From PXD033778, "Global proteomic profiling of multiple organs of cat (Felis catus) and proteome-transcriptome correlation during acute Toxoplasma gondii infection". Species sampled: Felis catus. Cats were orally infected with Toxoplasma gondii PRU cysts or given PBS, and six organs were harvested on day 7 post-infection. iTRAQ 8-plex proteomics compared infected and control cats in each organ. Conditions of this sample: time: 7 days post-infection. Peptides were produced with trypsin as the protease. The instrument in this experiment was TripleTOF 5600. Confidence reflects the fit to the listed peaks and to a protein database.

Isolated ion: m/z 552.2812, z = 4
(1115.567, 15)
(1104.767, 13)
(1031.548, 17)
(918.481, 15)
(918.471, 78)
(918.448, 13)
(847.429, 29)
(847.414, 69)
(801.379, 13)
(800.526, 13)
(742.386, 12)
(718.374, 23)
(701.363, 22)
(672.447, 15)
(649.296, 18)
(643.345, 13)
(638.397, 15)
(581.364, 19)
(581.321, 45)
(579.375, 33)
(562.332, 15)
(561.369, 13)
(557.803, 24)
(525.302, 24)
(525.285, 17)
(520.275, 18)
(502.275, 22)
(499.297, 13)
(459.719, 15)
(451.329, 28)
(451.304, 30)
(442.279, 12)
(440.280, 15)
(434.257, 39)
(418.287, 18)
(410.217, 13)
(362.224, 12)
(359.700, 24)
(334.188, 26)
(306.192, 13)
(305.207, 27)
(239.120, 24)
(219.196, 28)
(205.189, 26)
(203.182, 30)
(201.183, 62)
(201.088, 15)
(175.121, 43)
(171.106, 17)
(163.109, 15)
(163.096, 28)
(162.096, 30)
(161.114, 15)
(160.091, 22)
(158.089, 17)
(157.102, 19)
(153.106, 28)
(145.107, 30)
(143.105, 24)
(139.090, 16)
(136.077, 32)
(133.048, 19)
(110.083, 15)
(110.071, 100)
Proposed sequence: (itraq8)-EFHEAITC(cam)MGM(ox)QK(itraq8)
Conf.: 70%
Other candidates: (itraq8)-EFHEAITC(cam)M(ox)GMQK(itraq8) (prob. 25%)
Labelled peaks under the best match:
* 110.071 = H immonium
* 359.700 = b3++
* 434.257 = b1
* 557.803 = b7-H2O++
* 561.369 = y2-H2O
* 579.375 = y2
* 581.321 = b2
* 718.374 = b3
* 847.429 = b4
* 918.471 = b5
* 1031.548 = b6